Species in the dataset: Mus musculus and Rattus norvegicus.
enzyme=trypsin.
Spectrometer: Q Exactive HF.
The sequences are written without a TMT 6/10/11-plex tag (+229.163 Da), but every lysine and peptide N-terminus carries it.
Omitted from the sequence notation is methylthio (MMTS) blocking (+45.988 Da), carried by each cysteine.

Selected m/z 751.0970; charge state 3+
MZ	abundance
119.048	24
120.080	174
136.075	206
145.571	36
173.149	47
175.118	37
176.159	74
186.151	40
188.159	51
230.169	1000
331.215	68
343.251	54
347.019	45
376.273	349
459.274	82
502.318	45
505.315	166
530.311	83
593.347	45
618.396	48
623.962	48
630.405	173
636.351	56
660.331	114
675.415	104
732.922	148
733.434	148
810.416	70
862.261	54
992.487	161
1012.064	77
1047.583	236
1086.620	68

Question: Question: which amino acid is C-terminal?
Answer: That is lysine (K).

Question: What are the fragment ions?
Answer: immonium F (120.080), whole tag (230.169), b1 (331.215), y1 (376.273), b2 (459.274), a3 (502.318), y2 (505.315), b3 (530.311), y3 (618.396), y7++ (630.405), y4 (675.415), b7 (992.487)

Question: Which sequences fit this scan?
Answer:
1. TQAFEADNLKGLEK (99%)

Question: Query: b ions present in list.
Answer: b1, b2, b3 and b7.